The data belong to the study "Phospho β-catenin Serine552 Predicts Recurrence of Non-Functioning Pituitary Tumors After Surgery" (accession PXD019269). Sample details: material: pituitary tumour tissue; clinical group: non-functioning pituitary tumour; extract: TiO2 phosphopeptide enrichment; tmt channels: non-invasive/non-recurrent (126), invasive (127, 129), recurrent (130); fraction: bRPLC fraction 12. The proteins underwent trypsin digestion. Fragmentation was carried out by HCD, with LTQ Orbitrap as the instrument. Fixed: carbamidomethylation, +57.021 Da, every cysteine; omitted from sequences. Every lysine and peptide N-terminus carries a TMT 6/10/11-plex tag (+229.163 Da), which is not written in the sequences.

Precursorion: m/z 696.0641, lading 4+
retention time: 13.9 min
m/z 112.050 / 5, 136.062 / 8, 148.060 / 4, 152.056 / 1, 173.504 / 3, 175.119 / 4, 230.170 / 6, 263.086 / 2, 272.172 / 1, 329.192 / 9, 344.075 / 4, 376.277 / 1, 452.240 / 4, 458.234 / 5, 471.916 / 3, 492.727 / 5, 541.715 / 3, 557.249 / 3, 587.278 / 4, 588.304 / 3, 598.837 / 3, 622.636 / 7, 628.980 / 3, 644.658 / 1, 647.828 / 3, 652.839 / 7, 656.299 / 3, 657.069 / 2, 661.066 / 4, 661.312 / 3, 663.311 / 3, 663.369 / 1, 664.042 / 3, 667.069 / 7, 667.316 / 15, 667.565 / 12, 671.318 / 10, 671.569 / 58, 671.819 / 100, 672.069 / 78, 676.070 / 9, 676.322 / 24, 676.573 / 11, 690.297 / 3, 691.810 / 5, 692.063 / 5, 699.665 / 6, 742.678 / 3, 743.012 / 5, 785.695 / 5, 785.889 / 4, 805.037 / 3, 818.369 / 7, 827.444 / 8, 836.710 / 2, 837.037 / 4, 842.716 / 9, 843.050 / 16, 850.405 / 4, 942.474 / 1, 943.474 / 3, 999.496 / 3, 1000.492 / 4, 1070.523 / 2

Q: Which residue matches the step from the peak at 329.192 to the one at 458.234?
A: The spacing of 129.042 matches glutamate (E), whose residue mass is 129.043.

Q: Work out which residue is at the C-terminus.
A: R, arginine.

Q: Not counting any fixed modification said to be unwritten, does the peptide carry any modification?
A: Yes. Modification entry: phosphorylation on S15.

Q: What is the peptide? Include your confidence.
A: GESAEDKEHEEGRDS(ph)EEGPR - 0.99

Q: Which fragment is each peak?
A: 175.12 [y1] | 230.17 [whole tag] | 272.17 [y2] | 329.19 [y3] | 458.23 [y4] | 492.73 [y9-H3PO4^2+] | 541.72 [y9^2+] | 557.25 [y10-H3PO4^2+] | 587.28 [y5] | 652.84 [b8^2+] | 656.30 [y6-H3PO4] | 671.57 [prec-H3PO4^4+] | 671.82 [prec-H3PO4^4+ isotope] | 672.07 [prec-H3PO4^4+ 2nd isotope] | 690.30 [y12-H3PO4^2+] | 691.81 [prec-NH3^4+] | 692.06 [prec-NH3^4+ isotope] | 785.89 [b10^2+] | 818.37 [b6] | 850.41 [b11^2+]